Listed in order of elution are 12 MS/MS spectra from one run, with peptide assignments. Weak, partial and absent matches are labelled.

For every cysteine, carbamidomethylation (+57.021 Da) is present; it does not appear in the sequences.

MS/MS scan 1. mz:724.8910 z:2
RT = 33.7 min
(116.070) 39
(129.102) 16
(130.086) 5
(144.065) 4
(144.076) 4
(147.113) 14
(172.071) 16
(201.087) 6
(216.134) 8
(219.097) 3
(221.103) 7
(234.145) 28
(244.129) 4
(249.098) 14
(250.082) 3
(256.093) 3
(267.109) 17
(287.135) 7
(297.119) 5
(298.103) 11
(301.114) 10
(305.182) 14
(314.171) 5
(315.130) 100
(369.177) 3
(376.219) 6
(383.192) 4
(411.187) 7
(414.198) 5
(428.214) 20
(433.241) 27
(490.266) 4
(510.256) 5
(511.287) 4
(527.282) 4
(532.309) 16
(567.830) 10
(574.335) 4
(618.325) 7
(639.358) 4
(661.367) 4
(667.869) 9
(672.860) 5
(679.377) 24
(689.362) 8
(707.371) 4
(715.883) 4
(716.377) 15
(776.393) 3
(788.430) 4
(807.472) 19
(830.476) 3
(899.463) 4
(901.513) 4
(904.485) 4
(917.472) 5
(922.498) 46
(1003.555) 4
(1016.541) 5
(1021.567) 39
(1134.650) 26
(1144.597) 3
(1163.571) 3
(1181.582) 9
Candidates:
#1 NGE(me)LVDKFVGAASK (0.90)
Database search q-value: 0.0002; Protein's organism: Prevotella intermedia
Labelled peaks: 129.10 (y1-H2O), 130.09 (y1-NH3), 144.08 (a2), 147.11 (y1), 172.07 (b2), 201.09 (internal GE(me)), 216.13 (y2-H2O), 234.15 (y2), 244.13 (internal DK), 287.14 (a3), 297.12 (b3-H2O), 298.10 (b3-NH3), 305.18 (y3), 314.17 (internal GE(me)L), 315.13 (b3), 376.22 (y4), 411.19 (b4-NH3), 428.21 (b4), 433.24 (y5), 490.27 (internal VDKF), 510.26 (b5-NH3), 511.29 (y10²⁺), 527.28 (b5), 532.31 (y6), 567.83 (y11²⁺), 639.36 (y12²⁺), 661.37 (y7-H2O), 667.87 (y13²⁺), 679.38 (y7), 715.88 (precursor-H2O²⁺), 716.38 (precursor-NH3²⁺), 807.47 (y8), 899.46 (b8-H2O), 904.49 (y9-H2O), 917.47 (b8), 922.50 (y9), 1003.56 (y10-H2O), 1016.54 (b9), 1021.57 (y10), 1134.65 (y11), 1144.60 (b11)

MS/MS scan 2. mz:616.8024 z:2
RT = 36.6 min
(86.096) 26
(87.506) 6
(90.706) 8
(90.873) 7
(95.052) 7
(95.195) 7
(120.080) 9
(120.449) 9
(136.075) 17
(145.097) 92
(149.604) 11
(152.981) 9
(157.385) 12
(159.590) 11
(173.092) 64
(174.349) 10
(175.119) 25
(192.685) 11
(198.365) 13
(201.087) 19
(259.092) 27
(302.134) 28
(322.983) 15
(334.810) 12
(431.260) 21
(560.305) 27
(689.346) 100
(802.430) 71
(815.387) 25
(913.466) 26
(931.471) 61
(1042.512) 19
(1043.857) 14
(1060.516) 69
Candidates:
#1 TAEEIEELE(me)R (0.85)
#2 something unlisted (0.15)
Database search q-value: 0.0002
Labelled peaks: 86.10 (imm. L/I), 145.10 (a2), 173.09 (b2), 175.12 (y1), 201.09 (internal AE), 259.09 (internal EE), 302.13 (b3), 431.26 (y3), 560.31 (y4), 689.35 (y5), 802.43 (y6), 913.47 (y7-H2O), 931.47 (y7), 1042.51 (y8-H2O), 1060.52 (y8)

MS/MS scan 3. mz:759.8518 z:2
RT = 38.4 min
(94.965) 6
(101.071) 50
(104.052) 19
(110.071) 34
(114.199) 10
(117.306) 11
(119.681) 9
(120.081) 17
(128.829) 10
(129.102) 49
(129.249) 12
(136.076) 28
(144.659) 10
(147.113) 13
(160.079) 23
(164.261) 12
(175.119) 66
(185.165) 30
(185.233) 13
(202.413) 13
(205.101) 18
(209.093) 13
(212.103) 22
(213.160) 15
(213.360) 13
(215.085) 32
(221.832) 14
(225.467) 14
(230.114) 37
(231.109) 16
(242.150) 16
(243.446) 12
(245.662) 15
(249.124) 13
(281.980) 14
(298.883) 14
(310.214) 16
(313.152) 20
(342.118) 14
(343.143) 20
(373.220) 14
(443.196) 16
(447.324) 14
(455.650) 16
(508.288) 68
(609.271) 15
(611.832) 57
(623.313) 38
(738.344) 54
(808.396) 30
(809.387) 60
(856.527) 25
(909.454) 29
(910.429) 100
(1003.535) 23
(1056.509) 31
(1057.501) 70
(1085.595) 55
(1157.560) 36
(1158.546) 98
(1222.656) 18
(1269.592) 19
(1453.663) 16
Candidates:
#1 MTQTFTAN(deam)DFSVR (0.90)
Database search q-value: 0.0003
Labelled peaks: 101.07 (imm. Q), 104.05 (imm. M), 120.08 (imm. F), 175.12 (y1), 205.10 (a2), 212.10 (internal TQ-H2O), 215.09 (b2-H2O), 230.11 (internal TQ), 249.12 (internal TF), 343.14 (b3-H2O), 508.29 (y4), 609.27 (b5), 623.31 (y5), 738.34 (y6), 809.39 (y7), 910.43 (y8), 1057.50 (y9), 1158.55 (y10), 1269.59 (y11-NH3)

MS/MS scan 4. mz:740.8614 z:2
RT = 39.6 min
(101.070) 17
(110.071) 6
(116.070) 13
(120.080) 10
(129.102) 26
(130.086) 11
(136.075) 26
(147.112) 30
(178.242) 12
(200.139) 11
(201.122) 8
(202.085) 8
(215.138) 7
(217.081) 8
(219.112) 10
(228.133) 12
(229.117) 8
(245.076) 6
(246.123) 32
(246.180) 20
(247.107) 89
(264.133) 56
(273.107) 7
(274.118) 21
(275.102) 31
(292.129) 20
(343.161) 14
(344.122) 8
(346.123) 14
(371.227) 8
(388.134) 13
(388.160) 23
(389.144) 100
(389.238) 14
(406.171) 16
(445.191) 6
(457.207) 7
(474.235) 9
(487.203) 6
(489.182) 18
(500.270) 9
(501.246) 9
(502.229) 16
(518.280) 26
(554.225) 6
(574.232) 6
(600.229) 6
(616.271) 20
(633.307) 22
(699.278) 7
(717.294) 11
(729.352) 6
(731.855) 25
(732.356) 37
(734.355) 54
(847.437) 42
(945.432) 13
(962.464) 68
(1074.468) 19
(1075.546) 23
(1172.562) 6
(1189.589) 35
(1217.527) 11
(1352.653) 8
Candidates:
#1 QYNLDITDEE(me)VK (0.90)
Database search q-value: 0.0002
Labelled peaks: 101.07 (a1), 129.10 (y1-H2O), 130.09 (y1-NH3), 136.08 (imm. Y), 147.11 (y1), 200.14 (internal NL-CO), 201.12 (internal LD-CO), 215.14 (internal IT), 217.08 (internal TD), 228.13 (internal NL), 229.12 (internal LD), 245.08 (internal DE), 246.18 (y2), 264.13 (a2), 273.11 (internal EE(me)), 274.12 (b2-H2O), 275.10 (b2-NH3), 292.13 (b2), 343.16 (internal NLD), 346.12 (internal TDE), 371.23 (y3-H2O), 388.13 (internal DEE(me)), 388.16 (b3-H2O), 389.14 (b3-NH3), 389.24 (y3), 406.17 (b3), 445.19 (internal DITD), 487.20 (internal DEE(me)V), 489.18 (internal TDEE(me)), 500.27 (y4-H2O), 501.25 (b4-H2O), 502.23 (b4-NH3), 518.28 (y4), 616.27 (b5-H2O), 633.31 (y5), 729.35 (b6-H2O), 731.86 (precursor-H2O²⁺), 732.36 (precursor-H2O²⁺ isotope), 734.36 (y6), 847.44 (y7), 945.43 (b8-H2O), 962.46 (y8), 1074.47 (b9-H2O), 1075.55 (y9), 1172.56 (y10-NH3), 1189.59 (y10), 1217.53 (b10-H2O), 1352.65 (y11)

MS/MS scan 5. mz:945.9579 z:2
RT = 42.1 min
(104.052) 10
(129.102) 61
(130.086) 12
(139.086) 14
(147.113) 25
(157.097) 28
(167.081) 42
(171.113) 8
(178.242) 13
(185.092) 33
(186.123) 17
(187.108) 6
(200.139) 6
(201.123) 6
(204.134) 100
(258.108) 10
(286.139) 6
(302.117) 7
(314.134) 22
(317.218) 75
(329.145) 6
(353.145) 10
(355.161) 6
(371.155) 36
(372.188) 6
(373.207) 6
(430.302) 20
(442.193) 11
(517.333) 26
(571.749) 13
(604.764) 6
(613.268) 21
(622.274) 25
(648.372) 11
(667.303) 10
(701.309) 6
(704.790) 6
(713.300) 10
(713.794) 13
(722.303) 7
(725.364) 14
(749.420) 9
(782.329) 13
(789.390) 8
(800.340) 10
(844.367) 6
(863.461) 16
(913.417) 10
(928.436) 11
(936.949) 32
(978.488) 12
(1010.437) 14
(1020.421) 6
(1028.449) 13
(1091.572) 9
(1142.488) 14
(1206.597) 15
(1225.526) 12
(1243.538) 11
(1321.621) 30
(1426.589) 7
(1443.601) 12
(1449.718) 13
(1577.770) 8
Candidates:
#1 (ac)-AAEGAKDDLDNTMSLLGK (0.80)
#2 something unlisted (0.20)
Labelled peaks: 104.05 (imm. M), 129.10 (y1-H2O), 130.09 (y1-NH3), 147.11 (y1), 157.10 (a2), 167.08 (b2-H2O), 171.11 (internal LG), 185.09 (b2), 186.12 (y2-H2O), 187.11 (y2-NH3), 200.14 (internal AK), 201.12 (internal SL), 204.13 (y2), 258.11 (internal AEG), 286.14 (a3), 314.13 (b3), 317.22 (y3), 329.15 (internal AEGA), 353.15 (b4-H2O), 371.16 (b4), 372.19 (internal GAKD), 430.30 (y4), 442.19 (b5), 517.33 (y5), 571.75 (b11²⁺), 613.27 (b12-H2O²⁺), 622.27 (b12²⁺), 648.37 (y6), 667.30 (b7-H2O), 722.30 (b14-H2O²⁺), 725.36 (y13²⁺), 749.42 (y7), 782.33 (b8-H2O), 789.39 (y15²⁺), 800.34 (b8), 863.46 (y8), 913.42 (b9), 936.95 (precursor-H2O²⁺), 978.49 (y9), 1010.44 (b10-H2O), 1028.45 (b10), 1091.57 (y10), 1142.49 (b11), 1206.60 (y11), 1225.53 (b12-H2O), 1243.54 (b12), 1321.62 (y12), 1443.60 (b14-H2O), 1449.72 (y13), 1577.77 (y15)

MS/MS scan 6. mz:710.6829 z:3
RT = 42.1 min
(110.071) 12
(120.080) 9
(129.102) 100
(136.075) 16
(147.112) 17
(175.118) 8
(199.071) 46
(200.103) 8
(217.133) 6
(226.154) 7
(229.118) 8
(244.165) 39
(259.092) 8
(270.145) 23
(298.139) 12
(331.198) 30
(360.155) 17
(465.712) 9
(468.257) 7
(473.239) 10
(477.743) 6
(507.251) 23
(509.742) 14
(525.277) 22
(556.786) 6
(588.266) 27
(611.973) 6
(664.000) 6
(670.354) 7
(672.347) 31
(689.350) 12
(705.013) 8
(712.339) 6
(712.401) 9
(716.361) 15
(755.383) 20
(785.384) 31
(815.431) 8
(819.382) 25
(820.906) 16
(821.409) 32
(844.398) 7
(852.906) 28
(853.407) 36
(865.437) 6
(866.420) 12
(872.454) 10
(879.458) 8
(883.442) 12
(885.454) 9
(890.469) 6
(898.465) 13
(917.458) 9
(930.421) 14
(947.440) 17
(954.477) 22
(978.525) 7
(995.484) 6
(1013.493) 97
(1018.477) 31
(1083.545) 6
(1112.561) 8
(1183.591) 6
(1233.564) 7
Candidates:
#1 (+26)-DGVKPFDLDVAQM(ox)FGHSPK (0.80)
#2 something unlisted (0.20)
Labelled peaks: 110.07 (imm. H), 120.08 (imm. F), 129.10 (y1-H2O), 147.11 (y1), 199.07 (b2), 200.10 (internal AQ), 226.15 (y2-H2O), 229.12 (internal DL), 244.17 (y2), 270.15 (a3), 298.14 (b3), 331.20 (y3), 360.16 (internal PFD), 465.71 (y8-NH3²⁺), 468.26 (y4), 473.24 (internal PFDL), 477.74 (y9-CH4SO²⁺), 507.25 (b9²⁺), 509.74 (y9²⁺), 525.28 (y5), 556.79 (b10²⁺), 588.27 (internal PFDLD), 670.35 (b6), 672.35 (y6), 689.35 (precursor-CH4SO³⁺), 705.01 (precursor-NH3³⁺), 755.38 (y7-CH4SO), 785.38 (b7), 819.38 (y7), 820.91 (y15-CH4SO²⁺), 844.40 (y15-NH3²⁺), 852.91 (y15²⁺), 853.41 (y15²⁺ isotope), 883.44 (y8-CH4SO), 898.47 (b8), 930.42 (y8-NH3), 947.44 (y8), 954.48 (y9-CH4SO), 995.48 (b9-H2O), 1013.49 (b9), 1018.48 (y9), 1112.56 (b10), 1183.59 (b11)

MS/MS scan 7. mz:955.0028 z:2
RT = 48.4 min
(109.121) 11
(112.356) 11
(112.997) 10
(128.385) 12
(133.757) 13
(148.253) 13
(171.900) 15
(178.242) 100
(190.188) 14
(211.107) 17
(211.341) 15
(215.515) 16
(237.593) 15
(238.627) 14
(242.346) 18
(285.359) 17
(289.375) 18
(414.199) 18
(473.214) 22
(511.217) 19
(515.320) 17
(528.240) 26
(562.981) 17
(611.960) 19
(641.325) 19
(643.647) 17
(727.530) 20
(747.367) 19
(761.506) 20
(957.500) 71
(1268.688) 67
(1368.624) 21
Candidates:
#1 (ac)-VSANNLPTLPIGNSDNLK (0.35)
#2 something unlisted (0.65)
Labelled peaks: 211.11 (b2-H2O), 414.20 (b4), 511.22 (b5-NH3), 528.24 (b5), 641.33 (b6), 747.37 (y7), 957.50 (y9), 1268.69 (y12)

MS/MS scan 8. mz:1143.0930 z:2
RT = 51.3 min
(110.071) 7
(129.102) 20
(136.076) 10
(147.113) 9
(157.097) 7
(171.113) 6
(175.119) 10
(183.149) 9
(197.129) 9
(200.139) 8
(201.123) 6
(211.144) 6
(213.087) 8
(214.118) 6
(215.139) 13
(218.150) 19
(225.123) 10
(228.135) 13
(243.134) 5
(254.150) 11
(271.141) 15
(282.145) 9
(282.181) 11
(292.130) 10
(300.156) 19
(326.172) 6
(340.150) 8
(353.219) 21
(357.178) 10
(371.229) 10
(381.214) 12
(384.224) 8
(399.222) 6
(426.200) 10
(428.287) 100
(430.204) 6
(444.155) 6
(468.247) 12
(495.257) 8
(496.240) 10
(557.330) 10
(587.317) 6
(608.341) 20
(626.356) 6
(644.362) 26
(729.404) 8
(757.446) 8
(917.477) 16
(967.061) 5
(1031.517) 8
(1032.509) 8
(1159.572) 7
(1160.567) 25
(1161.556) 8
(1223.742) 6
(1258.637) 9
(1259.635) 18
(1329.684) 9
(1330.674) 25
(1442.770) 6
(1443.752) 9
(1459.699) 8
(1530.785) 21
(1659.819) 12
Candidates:
#1 EIGVNLESLAVQN(deam)CISEPLAK (0.55)
#2 EIGVNLESLAVQ(deam)NCISEPLAK (0.40)
The fragments leave the site open.
Labelled peaks (best match): 129.10 (y1-H2O), 147.11 (y1), 157.10 (internal GV), 171.11 (internal IG), 183.15 (internal PL-CO), 200.14 (y2-H2O), 201.12 (y2-NH3), 211.14 (internal PL), 214.12 (internal VN), 215.14 (a2), 218.15 (y2), 225.12 (b2-H2O), 228.14 (internal NL), 243.13 (b2), 271.14 (internal GVN), 282.15 (b3-H2O), 282.18 (internal PLA), 300.16 (b3), 357.18 (internal NLE), 371.23 (a4), 381.21 (b4-H2O), 384.22 (internal IGVN), 399.22 (b4), 428.29 (y4), 495.26 (b5-H2O), 496.24 (b5-NH3), 557.33 (y5), 608.34 (b6-H2O), 626.36 (b6), 644.36 (y6), 757.45 (y7), 917.48 (y8), 1032.51 (y9), 1160.57 (y10), 1259.64 (y11), 1330.67 (y12), 1443.75 (y13), 1530.79 (y14), 1659.82 (y15)

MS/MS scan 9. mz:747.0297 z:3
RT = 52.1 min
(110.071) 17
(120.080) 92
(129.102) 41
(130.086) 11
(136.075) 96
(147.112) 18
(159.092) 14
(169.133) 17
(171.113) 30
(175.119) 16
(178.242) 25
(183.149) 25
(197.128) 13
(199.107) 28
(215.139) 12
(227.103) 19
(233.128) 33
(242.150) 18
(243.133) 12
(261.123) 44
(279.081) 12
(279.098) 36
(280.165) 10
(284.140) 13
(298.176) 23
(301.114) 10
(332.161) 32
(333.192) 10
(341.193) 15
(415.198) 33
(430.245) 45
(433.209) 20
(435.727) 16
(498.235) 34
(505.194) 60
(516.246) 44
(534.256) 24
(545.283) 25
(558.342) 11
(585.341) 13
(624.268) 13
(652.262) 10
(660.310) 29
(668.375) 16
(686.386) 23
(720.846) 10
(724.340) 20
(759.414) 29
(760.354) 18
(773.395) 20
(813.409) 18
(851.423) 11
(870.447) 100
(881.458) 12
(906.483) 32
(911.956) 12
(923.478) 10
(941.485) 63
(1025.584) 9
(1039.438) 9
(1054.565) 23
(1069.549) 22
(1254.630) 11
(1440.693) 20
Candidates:
#1 (+26)-YAATTPEYDFIAPIDGFGHK (0.90)
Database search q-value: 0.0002
Labelled peaks: 110.07 (imm. H), 120.08 (imm. F), 129.10 (y1-H2O), 130.09 (y1-NH3), 136.08 (imm. Y), 147.11 (y1), 171.11 (internal TP-CO), 199.11 (internal TP), 227.10 (internal PE), 233.13 (a2), 261.12 (b2), 279.10 (internal YD), 332.16 (b3), 341.19 (y3), 415.20 (b4-H2O), 433.21 (b4), 435.73 (y8²⁺), 505.19 (internal PEYD), 516.25 (b5-H2O), 534.26 (b5), 545.28 (y5), 652.26 (internal PEYDF), 660.31 (y6), 760.35 (b7), 773.40 (y7), 870.45 (y8), 923.48 (y9-H2O), 941.49 (y9), 1054.57 (y10)

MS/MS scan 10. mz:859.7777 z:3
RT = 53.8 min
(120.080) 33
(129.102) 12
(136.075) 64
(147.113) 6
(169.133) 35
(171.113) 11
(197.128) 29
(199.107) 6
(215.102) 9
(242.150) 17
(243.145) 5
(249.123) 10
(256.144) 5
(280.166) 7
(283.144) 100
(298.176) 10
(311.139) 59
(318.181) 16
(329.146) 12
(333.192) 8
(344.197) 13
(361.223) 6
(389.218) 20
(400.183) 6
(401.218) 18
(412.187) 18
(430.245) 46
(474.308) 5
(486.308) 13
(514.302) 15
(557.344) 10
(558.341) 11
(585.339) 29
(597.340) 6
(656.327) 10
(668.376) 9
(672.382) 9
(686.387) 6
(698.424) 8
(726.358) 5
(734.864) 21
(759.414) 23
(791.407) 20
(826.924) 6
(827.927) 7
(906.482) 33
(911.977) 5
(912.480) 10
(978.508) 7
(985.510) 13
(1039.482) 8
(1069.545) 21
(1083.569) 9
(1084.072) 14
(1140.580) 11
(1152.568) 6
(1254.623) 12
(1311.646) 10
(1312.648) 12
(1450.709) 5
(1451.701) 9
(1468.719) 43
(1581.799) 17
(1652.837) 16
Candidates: none found

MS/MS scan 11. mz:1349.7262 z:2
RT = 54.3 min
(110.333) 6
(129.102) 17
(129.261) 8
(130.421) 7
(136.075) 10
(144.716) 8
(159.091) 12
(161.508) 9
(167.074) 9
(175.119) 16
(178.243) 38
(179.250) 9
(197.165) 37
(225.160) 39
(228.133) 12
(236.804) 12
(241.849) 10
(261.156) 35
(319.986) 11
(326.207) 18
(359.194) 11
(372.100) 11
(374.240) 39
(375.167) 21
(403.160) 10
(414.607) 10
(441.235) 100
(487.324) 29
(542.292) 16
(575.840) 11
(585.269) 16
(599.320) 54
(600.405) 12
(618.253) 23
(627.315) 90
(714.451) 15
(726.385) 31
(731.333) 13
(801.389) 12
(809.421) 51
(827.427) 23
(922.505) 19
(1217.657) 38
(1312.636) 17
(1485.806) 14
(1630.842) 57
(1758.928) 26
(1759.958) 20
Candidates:
#1 (+26)-VVTDWVTIKPNTTPENYNILIGGK (0.90)
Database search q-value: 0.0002
Labelled peaks: 129.10 (y1-H2O), 136.08 (imm. Y), 159.09 (imm. W), 197.17 (a2), 225.16 (b2), 228.13 (internal NI), 261.16 (y3), 326.21 (b3), 374.24 (y4), 403.16 (internal TDW), 441.24 (b4), 487.32 (y5), 599.32 (a5), 600.41 (y6), 618.25 (internal PENYN), 627.32 (b5), 714.45 (y7), 726.39 (b6), 731.33 (internal PENYNI), 809.42 (b7-H2O), 827.43 (b7), 922.51 (b8-H2O), 1217.66 (y11), 1630.84 (y15), 1758.93 (y16)

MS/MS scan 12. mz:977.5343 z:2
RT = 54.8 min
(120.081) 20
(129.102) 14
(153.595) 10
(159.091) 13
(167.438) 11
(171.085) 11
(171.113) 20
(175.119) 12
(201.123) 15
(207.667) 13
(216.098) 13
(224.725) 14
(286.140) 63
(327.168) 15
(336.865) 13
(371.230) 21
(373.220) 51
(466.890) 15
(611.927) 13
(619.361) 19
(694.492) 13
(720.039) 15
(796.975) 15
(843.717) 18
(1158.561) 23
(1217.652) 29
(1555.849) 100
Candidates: no confident match

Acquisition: Sample source (organism): Prevotella intermedia ATCC 25611 = DSM 20706. Enzyme: trypsin. The measurements were made on Orbitrap Fusion Lumos.